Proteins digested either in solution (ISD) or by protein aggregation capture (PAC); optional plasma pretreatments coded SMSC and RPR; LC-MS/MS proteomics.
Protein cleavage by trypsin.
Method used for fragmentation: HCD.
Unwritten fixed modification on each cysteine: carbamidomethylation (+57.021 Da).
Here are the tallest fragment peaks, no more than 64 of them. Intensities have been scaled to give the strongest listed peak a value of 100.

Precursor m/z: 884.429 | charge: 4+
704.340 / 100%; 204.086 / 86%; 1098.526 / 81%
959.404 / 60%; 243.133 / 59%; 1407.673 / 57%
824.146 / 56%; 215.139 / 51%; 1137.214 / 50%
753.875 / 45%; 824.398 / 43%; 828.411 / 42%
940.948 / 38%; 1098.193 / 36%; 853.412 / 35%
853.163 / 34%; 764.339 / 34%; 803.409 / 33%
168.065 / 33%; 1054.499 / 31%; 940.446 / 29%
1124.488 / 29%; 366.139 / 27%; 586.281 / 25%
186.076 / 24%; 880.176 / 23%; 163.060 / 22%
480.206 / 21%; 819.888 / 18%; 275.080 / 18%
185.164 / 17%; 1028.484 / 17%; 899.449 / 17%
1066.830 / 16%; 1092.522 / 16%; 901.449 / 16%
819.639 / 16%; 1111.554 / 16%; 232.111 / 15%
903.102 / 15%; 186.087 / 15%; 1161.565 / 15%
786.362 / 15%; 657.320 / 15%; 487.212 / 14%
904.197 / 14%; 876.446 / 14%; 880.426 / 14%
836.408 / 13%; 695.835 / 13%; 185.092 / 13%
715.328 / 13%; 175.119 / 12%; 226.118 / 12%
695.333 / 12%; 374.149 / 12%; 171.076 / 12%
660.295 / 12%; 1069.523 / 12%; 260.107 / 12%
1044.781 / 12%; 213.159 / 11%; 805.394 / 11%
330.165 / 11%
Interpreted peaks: {"y7": 901.449, "y12": 1407.673, "y12 2+": 704.340, "y13 2+": 753.875, "y14 2+": 803.409, "y16 2+": 940.446, "y18 2+": 1054.499, "y20 2+": 1161.565, "y22 3+": 836.408, "y24 3+": 903.102, "y30 3+": 1098.193, "b2": 243.133, "b8": 828.411, "b9": 899.449, "b10": 1028.484, "y12-H2O 2+": 695.333, "a2": 215.139, "parent-NH3 4+": 880.176, "int. TLD": 330.165, "int. NCV": 374.149, "int. PSSSQ": 487.212, "int. PSSSQV": 586.281, "y12-H2O 2+ M+1": 695.835, "parent-NH3 4+ M+1": 880.426, "y16 2+ M+1": 940.948, "y30 3+ M+1": 1098.526}
Ranked matches:
- IEPSSSQVAEGQTLDLNCVVPGQSHAQVTW[Dioxidation]HK (prob. 35%)
- something unlisted (prob. 65%)
Measured neutral mass: 3533.687 Da